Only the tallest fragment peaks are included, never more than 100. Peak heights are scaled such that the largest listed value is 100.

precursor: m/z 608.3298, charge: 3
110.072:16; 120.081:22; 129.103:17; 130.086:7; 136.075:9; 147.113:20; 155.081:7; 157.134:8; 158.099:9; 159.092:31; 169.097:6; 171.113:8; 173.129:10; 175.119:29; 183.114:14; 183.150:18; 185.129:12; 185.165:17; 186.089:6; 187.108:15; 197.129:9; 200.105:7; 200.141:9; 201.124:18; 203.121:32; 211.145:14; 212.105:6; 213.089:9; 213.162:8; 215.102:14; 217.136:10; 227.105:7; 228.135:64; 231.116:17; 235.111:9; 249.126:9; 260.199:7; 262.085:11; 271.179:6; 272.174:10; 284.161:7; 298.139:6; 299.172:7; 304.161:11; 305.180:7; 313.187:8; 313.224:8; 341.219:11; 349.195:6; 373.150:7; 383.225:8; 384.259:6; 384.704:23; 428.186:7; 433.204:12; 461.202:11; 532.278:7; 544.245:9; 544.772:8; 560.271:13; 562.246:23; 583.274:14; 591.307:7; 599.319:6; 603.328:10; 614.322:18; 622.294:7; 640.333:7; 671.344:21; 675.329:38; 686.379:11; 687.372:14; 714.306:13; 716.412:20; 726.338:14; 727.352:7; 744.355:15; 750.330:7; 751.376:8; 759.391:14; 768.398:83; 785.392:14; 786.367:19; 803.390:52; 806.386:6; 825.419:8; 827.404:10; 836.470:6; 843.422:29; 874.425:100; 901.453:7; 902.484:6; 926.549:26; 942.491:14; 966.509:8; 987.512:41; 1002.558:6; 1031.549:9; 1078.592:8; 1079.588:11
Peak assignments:
y1	147.113
y5	614.322
y6	671.344
y7	768.398
y7(2+)	384.704
b2	197.129
b5	560.271
b7	744.355
b8	843.422
b9	942.491
y1-H2O	129.103
y1-NH3	130.086
y7-NH3	751.376
b7-H2O	726.338
b8-H2O	825.419
a5	532.278
immonium Y	136.075
Best candidate: VPEAYPSVVIPGPNQQK - 99%
Modifications: none
Molecular formula: C83H131N21O25
Calculated monoisotopic mass: 1821.9625 Da
Precursor error: +2.8 ppm
Bond coverage: 9 of 16
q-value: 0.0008
Protein match: Uncharacterized protein (LOC783113, A0A3Q1LK53)
Position in protein: 86-102
Protein's organism: Bos taurus
Observed mass: 1821.968 Da
Further peaks fit a co-eluting peptide: AGVLAQLEEER (2+), giving y1 175.119, b3 228.135, y2 304.161, b4 341.219, y3 433.204, y4 562.246, y5 675.329, y6 803.390, y7 874.425, y8 987.512

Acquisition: Sample: Bos taurus. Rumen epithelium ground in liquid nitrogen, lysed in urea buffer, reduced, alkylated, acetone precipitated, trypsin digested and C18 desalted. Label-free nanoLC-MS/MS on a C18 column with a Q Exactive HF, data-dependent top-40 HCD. Recorded for this sample: strain: Holstein; material: rumen epithelium. Peptides were generated by digestion with trypsin. Peptides were fragmented with HCD and the spectra were recorded on Q Exactive HF.